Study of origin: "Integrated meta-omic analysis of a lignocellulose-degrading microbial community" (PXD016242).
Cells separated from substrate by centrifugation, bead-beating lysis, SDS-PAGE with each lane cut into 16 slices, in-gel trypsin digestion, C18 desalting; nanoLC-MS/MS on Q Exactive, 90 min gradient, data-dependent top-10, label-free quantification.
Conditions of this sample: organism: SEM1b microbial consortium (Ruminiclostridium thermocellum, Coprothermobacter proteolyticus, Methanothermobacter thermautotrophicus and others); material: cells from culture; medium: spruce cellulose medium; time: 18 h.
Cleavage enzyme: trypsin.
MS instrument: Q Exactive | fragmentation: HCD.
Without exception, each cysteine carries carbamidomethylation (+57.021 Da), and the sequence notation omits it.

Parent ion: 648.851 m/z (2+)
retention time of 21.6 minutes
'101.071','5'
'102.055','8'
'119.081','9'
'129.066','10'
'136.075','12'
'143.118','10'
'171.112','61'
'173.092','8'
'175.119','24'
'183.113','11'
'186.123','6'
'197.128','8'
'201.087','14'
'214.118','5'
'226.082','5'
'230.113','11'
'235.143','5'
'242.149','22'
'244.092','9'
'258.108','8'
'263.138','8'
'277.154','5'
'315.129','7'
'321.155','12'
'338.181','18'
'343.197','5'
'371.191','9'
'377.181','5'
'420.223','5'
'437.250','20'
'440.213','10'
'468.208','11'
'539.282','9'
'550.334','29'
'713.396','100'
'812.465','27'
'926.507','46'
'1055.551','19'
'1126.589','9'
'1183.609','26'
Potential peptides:
  LGAENVYIVYR | 99%
Explained intensity: 92%
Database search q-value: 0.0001
Measured neutral mass: 1295.687 Da
Residues whose order the peaks leave open: none
Peak labels: 175.119 (y1), 338.181 (y2), 437.250 (y3), 550.334 (y4), 713.396 (y5), 812.465 (y6), 926.507 (y7), 1055.551 (y8), 1126.589 (y9), 1183.609 (y10), 171.112 (b2), 242.149 (b3), 371.191 (b4), 321.155 (y2-17), 420.223 (y3-17), 468.208 (b5-17), 143.118 (a2), 343.197 (a4), 101.071 (int. GA-28), 129.066 (int. GA), 173.092 (int. AE-28), 186.123 (int. NV-28), 201.087 (int. AE), 214.118 (int. NV), 226.082 (int. EN-18), 235.143 (int. VY-28), 244.092 (int. EN), 258.108 (int. GAE), 263.138 (int. VY), 277.154 (int. YI), 315.129 (int. AEN), 377.181 (int. NVY), 539.282 (int. YIVY), 102.055 (immonium E), 136.075 (immonium Y)